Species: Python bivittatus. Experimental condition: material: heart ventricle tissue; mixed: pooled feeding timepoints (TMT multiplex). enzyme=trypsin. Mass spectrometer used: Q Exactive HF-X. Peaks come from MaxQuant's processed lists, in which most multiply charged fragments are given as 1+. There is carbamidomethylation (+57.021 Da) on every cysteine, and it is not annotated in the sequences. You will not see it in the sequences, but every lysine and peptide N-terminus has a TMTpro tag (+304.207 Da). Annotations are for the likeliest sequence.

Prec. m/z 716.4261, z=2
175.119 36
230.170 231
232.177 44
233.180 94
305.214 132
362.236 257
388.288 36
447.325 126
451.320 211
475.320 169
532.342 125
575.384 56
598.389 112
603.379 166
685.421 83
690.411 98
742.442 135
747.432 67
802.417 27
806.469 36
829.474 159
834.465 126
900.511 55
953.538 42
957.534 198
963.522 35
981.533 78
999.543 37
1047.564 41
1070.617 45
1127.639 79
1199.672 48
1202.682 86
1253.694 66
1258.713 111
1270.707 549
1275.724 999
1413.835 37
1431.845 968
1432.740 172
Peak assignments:
  305.214 intact tag
  362.236 b1
  447.325 a2
  451.320 y1
  475.320 b2
  532.342 b3
  575.384 a4
  598.389 y2
  603.379 b4
  685.421 y3
  690.411 b5
  742.442 y4
  747.432 b6
  806.469 a7
  829.474 y5
  834.465 b7
  900.511 y6
  953.538 a8
  957.534 y7
  963.522 b8-H2O
  981.533 b8
  1070.617 y8
  1431.845 parent
What it could be: {"GIGASGSFK": "99%"}
Source protein: Histone H1.10-like (LOC103059305, A0A9F2NH63) | Organism: Python bivittatus | Stretches of unproven order: none